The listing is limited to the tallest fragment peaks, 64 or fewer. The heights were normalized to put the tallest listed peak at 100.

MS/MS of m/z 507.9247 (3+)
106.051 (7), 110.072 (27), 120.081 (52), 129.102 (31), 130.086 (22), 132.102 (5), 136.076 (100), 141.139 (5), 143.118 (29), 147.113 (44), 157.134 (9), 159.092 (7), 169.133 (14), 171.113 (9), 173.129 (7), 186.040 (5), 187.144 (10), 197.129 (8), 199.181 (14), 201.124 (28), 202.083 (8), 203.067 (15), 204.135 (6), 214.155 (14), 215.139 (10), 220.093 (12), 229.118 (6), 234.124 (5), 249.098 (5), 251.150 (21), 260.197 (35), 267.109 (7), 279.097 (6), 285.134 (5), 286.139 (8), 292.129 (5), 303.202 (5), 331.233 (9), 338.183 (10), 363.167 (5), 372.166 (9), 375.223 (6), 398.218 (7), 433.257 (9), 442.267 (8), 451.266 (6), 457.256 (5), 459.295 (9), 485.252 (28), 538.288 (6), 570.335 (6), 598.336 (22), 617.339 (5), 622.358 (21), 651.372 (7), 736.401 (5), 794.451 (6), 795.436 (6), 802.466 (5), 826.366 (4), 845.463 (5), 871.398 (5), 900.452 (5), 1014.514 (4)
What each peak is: 110.072 is Imm-H, 120.081 is Imm-F, 129.102 is y1-H2O, 130.086 is y1-NH3, 136.076 is Imm-Y, 147.113 is y1, 214.155 is a2, 260.197 is y2, 375.223 is y3, 538.288 is y4, 651.372 is y5, 871.398 is b7, 1014.514 is y8
Putative IDs:
  [Carbamidomethyl]-ALEHFTDLYDIK 45%
  ALEH[Carbamidomethyl]FTDLYDIK 20%
  ALE[Carbamidomethyl]HFTDLYDIK 5%
  none of these 30%
Precursor neutral mass: 1520.752 Da

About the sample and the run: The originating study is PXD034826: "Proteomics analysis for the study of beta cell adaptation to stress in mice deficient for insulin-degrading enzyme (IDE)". The sample was obtained from Mus musculus. Experimental condition: strain: NOD; material: pancreatic islets. Proteins were cut into peptides with trypsin. Instrument for these spectra: timsTOF. Fragment peaks have been charge-reduced to 1+ wherever their charge could be determined.